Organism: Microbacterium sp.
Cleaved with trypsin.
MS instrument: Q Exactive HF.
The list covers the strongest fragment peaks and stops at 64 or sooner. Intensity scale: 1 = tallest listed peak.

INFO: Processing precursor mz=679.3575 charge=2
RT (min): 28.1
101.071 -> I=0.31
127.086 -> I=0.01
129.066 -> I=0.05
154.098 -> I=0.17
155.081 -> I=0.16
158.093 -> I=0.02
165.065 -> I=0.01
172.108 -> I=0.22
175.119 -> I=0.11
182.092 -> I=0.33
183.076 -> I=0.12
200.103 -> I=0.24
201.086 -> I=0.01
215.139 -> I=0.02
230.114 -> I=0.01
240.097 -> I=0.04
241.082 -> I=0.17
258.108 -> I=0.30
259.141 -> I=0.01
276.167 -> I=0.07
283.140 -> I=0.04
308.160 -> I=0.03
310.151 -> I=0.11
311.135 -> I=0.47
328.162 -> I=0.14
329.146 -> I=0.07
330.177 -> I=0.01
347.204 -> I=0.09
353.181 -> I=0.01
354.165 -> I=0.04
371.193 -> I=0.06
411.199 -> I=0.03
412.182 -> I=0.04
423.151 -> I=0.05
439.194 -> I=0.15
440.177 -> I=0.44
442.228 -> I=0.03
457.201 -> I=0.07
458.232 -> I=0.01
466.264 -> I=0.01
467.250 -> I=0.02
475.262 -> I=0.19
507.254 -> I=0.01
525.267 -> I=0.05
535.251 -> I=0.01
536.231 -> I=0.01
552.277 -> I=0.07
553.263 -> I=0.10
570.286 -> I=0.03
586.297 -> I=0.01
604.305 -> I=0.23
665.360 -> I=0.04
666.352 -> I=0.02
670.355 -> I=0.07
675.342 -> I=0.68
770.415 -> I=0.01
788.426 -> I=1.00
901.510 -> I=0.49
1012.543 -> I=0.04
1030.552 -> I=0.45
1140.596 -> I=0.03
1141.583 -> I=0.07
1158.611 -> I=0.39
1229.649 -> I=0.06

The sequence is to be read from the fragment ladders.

Precursor m/z = 679.3575, charge = 2+, neutral mass = 1356.700 Da.

y ions read from the C-terminal end; the starting point is water plus a proton (19.018):
y1 175.119: +156.101 = R
y2 276.167: +101.048 = T
y3 347.204: +71.037 = A
y4 475.262: +128.058 = Q
y5 604.305: +129.043 = E
y6 675.342: +71.037 = A
y7 788.426: +113.084 = L/I
y8 901.510: +113.084 = L/I
y9 1030.552: +129.042 = E
y10 1158.611: +128.059 = Q
y11 1229.649: +71.038 = A
Last y -> MH+ (whole peptide): 128.06 = Q

For the b series, read from the N-terminus and start from a proton (1.007):
b2 200.103: +199.096 = maybe A + Q; order not shown
b3 328.162: +128.059 = Q
b4 457.201: +129.039 = E
b5 570.286: +113.085 = L/I

The assignment is QAQEILAEQATR, and calculation gives its mass as 1356.700 Da. The ladders do not distinguish L from I.

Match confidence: almost certain
Peak assignments:
175.12	y1
276.17	y2
347.20	y3
475.26	y4
604.31	y5
675.34	y6
788.43	y7
901.51	y8
1030.55	y9
1158.61	y10
1229.65	y11
200.10	b2
328.16	b3
457.20	b4
570.29	b5
158.09	y1-17
259.14	y2-17
330.18	y3-17
458.23	y4-17
586.30	y5-18
770.42	y7-18
1012.54	y9-18
1140.60	y10-18
1141.58	y10-17
182.09	b2-18
183.08	b2-17
310.15	b3-18
311.14	b3-17
439.19	b4-18
440.18	b4-17
552.28	b5-18
553.26	b5-17
665.36	b6-18
666.35	b6-17
101.07	a1
172.11	a2
670.36	precursor-18(2+)
201.09	int(AE)
230.11	int(QE-28)
240.10	int(QE-18)
258.11	int(QE)
329.15	int(AQE)
353.18	int(QEI-18)
371.19	int(QEI)
442.23	int(AQEI)